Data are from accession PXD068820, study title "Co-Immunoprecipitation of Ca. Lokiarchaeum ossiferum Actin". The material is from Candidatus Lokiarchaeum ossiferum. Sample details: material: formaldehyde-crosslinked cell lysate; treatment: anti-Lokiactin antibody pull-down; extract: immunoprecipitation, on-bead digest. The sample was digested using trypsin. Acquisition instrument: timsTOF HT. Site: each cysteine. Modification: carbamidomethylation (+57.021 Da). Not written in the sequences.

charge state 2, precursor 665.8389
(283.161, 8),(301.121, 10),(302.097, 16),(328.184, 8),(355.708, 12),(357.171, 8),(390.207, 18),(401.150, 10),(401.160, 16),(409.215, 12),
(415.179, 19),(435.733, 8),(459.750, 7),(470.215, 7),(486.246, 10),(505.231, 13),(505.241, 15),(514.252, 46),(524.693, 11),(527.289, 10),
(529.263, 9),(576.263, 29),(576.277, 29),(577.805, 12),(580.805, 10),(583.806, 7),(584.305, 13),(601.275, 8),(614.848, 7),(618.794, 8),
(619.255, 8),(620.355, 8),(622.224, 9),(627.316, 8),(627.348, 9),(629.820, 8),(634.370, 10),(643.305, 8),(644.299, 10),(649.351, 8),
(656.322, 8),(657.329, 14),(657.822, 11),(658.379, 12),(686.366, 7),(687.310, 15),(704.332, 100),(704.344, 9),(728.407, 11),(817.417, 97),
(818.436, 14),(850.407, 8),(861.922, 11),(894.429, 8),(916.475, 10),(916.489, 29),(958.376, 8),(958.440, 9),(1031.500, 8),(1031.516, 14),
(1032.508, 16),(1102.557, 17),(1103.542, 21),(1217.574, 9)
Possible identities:
1) IDADVIQADGGTR (confident, 99%)
Modified residues: none
Mass error: +8.1 ppm
Matched intensity: 47%
Backbone bonds with an ion: 9 of 12
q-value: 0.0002
Residues whose order the peaks leave open: G10-R13
Assigned peaks:
302.097	int(DAD)
390.207	y4
409.215	y8++
415.179	b4
505.241	y5
514.252	b5
576.277	y6
657.329	precursor-NH3++
687.310	y7-NH3
704.332	y7
817.417	y8
916.489	y9
1031.516	y10
1102.557	y11
1217.574	y12